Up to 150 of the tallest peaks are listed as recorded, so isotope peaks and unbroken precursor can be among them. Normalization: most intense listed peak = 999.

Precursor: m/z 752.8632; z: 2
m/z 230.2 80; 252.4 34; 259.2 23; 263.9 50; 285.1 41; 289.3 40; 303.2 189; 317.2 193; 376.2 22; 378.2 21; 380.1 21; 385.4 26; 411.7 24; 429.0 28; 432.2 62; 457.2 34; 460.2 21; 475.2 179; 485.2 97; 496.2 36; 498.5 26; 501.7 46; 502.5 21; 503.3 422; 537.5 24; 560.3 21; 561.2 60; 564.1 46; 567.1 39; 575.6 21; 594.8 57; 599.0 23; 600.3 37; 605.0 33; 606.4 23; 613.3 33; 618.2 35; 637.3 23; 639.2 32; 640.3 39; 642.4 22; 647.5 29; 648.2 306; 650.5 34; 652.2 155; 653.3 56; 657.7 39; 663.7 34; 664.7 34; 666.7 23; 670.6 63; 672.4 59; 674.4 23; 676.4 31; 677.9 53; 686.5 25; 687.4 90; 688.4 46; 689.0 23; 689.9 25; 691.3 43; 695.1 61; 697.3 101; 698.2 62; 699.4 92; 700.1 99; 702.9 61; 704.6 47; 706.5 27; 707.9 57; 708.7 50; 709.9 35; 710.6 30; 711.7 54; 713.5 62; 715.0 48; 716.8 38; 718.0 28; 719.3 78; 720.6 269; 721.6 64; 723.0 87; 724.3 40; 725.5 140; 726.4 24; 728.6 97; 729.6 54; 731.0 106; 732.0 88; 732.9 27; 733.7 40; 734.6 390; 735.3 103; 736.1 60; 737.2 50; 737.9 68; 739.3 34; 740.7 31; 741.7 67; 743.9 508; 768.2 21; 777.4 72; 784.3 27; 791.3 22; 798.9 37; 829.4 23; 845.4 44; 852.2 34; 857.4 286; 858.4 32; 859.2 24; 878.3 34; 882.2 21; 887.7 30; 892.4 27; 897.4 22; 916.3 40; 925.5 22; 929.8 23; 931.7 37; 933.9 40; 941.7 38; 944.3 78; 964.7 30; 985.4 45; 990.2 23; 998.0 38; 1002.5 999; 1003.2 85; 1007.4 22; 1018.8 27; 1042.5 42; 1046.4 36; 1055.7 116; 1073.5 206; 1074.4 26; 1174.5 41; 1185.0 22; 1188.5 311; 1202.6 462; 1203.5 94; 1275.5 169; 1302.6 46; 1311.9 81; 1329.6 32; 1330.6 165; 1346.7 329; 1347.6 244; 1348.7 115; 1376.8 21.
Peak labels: {"303.2": "y2 +QR", "432.2": "y3 +E", "648.2": "y5 +SE", "777.4": "y6 +E", "1002.5": "y8 +PQ", "1188.5": "y9 +W", "317.2": "b1 +[TMT6plex]-S", "503.3": "b2 +W", "600.3": "b3 +P", "728.6": "b4 +Q", "857.4": "b5 +E", "1073.5": "b7 +SE", "1202.6": "b8 +E", "1330.6": "b9 +Q", "985.4": "y8-NH3", "485.2": "b2-H2O", "289.3": "a1", "475.2": "a2", "743.9": "prec-H2O++", "729.6": "b4 iso1", "858.4": "b5 iso1", "1074.4": "b7 iso1", "1203.5": "b8 iso1"}
Likeliest peptide: [TMT6plex]-SWPQESEEQR - very strong, 99%
Chemical formula: C61[13C]4H98N17[15N]O23; Calculated monoisotopic mass: 1503.7157 Da; Error: -2.5 ppm; Share of listed intensity explained: 42%; Cleavages seen: 8 of 9; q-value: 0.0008; Protein: DDRGK domain-containing protein 1 (Ddrgk1, D3ZAS9); Location: 75-84; Organism: Rattus norvegicus; Precursor neutral mass: 1503.712 Da

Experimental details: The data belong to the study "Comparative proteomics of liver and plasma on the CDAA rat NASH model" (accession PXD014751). The sample analysed here came from Rattus norvegicus. The peptides result from digestion with trypsin. The peptide ions were fragmented by CID; the mass spectrometer was Orbitrap Fusion Lumos. Fragment masses are of low resolution, good to about 0.5 m/z.